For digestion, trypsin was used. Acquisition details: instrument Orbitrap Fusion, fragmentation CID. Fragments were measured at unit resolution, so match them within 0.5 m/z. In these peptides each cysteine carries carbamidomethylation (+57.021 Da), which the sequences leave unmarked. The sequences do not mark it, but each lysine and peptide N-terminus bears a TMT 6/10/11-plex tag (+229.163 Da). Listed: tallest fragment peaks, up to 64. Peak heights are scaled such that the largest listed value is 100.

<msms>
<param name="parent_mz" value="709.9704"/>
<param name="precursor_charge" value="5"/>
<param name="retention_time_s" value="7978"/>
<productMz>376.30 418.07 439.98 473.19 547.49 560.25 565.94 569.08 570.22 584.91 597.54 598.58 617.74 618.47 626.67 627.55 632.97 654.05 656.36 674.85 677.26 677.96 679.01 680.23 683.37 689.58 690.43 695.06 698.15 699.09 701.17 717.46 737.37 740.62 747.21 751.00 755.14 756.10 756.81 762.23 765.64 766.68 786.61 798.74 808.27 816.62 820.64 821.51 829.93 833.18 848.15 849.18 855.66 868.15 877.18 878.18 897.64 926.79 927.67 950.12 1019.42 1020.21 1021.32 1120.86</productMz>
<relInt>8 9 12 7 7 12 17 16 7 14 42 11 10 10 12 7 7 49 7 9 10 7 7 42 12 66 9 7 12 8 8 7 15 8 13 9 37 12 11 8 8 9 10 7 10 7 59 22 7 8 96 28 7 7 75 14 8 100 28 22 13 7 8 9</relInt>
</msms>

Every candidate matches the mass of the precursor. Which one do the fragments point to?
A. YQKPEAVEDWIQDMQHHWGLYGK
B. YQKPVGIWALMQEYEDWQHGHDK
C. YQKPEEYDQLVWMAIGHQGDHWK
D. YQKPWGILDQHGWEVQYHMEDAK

C, peptide YQKPEEYDQLVWMAIGHQGDHWK.

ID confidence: firm, 99%
Ions assigned: 376.30 y1; 439.98 b3^2+; 565.94 y12^3+; 569.08 y7^2+; 597.54 y8^2+; 654.05 y9^2+; 689.58 y10^2+; 755.14 y11^2+; 820.64 b9^2+; 848.15 y12^2+; 877.18 b10^2+; 897.64 y13^2+; 926.79 b11^2+; 950.12 b20^3+; 1019.42 b12^2+; 1120.86 b14^2+